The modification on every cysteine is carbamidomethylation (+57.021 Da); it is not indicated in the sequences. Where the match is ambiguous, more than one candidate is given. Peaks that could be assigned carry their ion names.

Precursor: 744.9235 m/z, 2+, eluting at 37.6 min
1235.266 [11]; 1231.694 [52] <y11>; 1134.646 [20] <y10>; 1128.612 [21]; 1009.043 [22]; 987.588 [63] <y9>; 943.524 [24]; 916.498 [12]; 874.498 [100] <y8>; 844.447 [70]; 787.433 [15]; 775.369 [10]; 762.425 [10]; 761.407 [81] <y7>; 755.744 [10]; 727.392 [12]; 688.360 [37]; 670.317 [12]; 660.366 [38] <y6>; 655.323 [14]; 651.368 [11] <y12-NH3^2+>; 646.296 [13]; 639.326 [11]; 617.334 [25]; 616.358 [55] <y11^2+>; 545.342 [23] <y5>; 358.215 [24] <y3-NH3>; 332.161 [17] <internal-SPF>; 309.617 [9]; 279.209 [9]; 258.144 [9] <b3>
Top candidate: GLSPFLLTDAVLSR (confidence 99%)
Mods: none; Formula: C68H113N17O20; Precursor error: -1.6 ppm; Share of listed intensity explained: 59%; Bond coverage: 7 of 13; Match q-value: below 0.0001; Protein's organism: Myxococcus xanthus; Residues the ladder does not order: G1-S3, A10-R14
Probably mixed in: GFETATVSEALGQVGVALDVDR/3 at m/z 745.38, with y6 688.360, y7 787.433, y8 844.447, y9 943.524

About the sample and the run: The origin of the sample is Myxococcus xanthus. Sample details: material: cells; treatment: biotin 100 µM and cephalexin 35 µg/ml; time: 4 h; medium: 1% CTT liquid medium; extract: streptavidin enrichment of biotinylated proteins, on-bead tryptic digest. Peptides were generated by digestion with trypsin. The spectra come from Orbitrap Exploris 480, and fragmentation was by HCD.